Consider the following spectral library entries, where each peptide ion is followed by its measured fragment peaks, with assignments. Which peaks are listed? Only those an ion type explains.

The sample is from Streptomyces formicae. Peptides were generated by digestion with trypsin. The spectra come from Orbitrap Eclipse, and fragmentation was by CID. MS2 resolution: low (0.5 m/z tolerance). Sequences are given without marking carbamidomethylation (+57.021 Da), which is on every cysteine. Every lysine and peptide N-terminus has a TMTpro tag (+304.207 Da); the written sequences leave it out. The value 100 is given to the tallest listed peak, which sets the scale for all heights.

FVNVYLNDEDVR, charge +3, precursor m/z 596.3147
274.13 12 y2
430.69 20 y7++
512.70 36 y8++
518.23 15 y4
521.27 71 b6++
633.28 27 y5
665.41 55 b3
666.39 30 b3 iso1
730.28 14 y6-NH3
747.29 100 y6
764.51 83 b4
765.31 26 b4 iso1
806.82 11 b11++
843.40 19 y7-NH3
860.38 55 y7
927.51 39 b5
1023.41 22 y8
Assignment confidence: confident